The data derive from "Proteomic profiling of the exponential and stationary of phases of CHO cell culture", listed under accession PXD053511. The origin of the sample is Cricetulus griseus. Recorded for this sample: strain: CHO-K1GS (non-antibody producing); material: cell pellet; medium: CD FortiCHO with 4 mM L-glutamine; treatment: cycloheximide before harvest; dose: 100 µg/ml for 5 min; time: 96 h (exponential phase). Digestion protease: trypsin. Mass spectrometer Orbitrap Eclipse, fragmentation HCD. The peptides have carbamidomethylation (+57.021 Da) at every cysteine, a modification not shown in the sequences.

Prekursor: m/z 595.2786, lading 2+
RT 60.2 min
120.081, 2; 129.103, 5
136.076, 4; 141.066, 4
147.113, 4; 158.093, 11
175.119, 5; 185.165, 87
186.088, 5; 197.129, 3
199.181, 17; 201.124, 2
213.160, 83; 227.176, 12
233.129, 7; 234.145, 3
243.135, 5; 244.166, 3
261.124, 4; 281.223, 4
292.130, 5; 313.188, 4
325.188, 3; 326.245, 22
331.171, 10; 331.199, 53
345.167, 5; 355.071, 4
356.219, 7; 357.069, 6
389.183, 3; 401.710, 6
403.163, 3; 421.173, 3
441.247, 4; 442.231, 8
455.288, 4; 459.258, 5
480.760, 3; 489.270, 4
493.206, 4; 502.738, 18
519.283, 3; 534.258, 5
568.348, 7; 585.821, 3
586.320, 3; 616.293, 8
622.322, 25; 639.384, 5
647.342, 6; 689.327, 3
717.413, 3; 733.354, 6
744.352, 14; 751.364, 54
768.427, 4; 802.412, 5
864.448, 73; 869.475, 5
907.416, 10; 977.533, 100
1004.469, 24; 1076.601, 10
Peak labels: 175.119 y1 +R | 616.293 y4 +YMF | 744.352 y5 +Q | 907.416 y6 +Y | 1004.469 y7 +P | 502.738 y7++ | 186.088 b2 +NA | 158.093 a2 | 120.081 Imm-F | 136.076 Imm-Y
Top hit: NAPYQYMFR (90%)
Mods: none
Molecular formula: C55H76N14O14S
Monoisotopic mass: 1188.5386 Da
Error: +3.4 ppm
Share of listed intensity explained: 12%
Precursor neutral mass: 1188.543 Da
Order not fixed by the main ion series: N1-A2, Y6-F8
Likely co-fragmented peptide: IVILEYQPSK, charge 2, m/z 595.35; its peaks: 147.113 y1 | 213.160 b2 | 234.145 y2 | 326.245 b3 | 331.199 y3 | 459.258 y4 | 622.322 y5 | 751.364 y6 | 864.448 y7 | 977.533 y8 | 1076.601 y9